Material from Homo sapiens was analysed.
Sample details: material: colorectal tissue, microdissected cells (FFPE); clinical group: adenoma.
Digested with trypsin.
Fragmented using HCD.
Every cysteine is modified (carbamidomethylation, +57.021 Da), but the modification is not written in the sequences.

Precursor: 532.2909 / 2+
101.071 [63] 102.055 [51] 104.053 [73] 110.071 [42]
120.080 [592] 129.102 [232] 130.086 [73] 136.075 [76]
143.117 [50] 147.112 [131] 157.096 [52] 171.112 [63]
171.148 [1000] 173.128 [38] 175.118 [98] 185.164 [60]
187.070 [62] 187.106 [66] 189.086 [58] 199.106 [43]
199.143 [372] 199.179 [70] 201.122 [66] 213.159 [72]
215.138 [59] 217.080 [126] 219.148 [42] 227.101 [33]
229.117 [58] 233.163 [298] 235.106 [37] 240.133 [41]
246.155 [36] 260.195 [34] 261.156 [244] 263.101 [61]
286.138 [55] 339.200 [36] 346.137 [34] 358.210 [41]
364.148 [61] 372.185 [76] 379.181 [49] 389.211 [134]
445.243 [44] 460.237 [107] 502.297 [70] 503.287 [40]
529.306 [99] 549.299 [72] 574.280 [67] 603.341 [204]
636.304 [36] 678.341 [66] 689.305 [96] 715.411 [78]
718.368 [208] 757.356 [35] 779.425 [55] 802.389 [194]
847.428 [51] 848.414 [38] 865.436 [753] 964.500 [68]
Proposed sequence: VVFN(deam)TLQGGK
Certainty: almost certain, 99%
PTMs: deamidation on N4
Elemental formula: C48H78N12O15
Explained intensity: 65%
Bonds covered: 8 of 9
Protein: Galectin-4 (LGALS4, P56470)
Residues: 74-83
Neutral mass: 1062.567 Da
Residues whose order the peaks leave open: none
Peaks accounted for:
101.071 [63][immonium Q] 102.055 [51][n/a] 104.053 [73][n/a] 110.071 [42][n/a]
120.080 [592][immonium F] 129.102 [232][y1-H2O] 130.086 [73][y1-NH3] 136.075 [76][n/a]
143.117 [50][n/a] 147.112 [131][y1] 157.096 [52][n/a] 171.112 [63][n/a]
171.148 [1000][a2] 173.128 [38][n/a] 175.118 [98][n/a] 185.164 [60][n/a]
187.070 [62][n/a] 187.106 [66][y2-NH3] 189.086 [58][internal-N(deam)T-CO] 199.106 [43][n/a]
199.143 [372][b2] 199.179 [70][n/a] 201.122 [66][n/a] 213.159 [72][n/a]
215.138 [59][internal-TL] 217.080 [126][internal-N(deam)T] 219.148 [42][n/a] 227.101 [33][n/a]
229.117 [58][n/a] 233.163 [298][n/a] 235.106 [37][internal-FN(deam)-CO] 240.133 [41][n/a]
246.155 [36][n/a] 260.195 [34][n/a] 261.156 [244][y3] 263.101 [61][internal-FN(deam)]
286.138 [55][n/a] 339.200 [36][n/a] 346.137 [34][internal-FN(deam)T-H2O] 358.210 [41][n/a]
364.148 [61][internal-FN(deam)T] 372.185 [76][y4-NH3] 379.181 [49][n/a] 389.211 [134][y4]
445.243 [44][n/a] 460.237 [107][n/a] 502.297 [70][y5] 503.287 [40][n/a]
529.306 [99][n/a] 549.299 [72][n/a] 574.280 [67][n/a] 603.341 [204][y6]
636.304 [36][n/a] 678.341 [66][n/a] 689.305 [96][n/a] 715.411 [78][n/a]
718.368 [208][y7] 757.356 [35][n/a] 779.425 [55][n/a] 802.389 [194][n/a]
847.428 [51][y8-H2O] 848.414 [38][y8-NH3] 865.436 [753][y8] 964.500 [68][y9]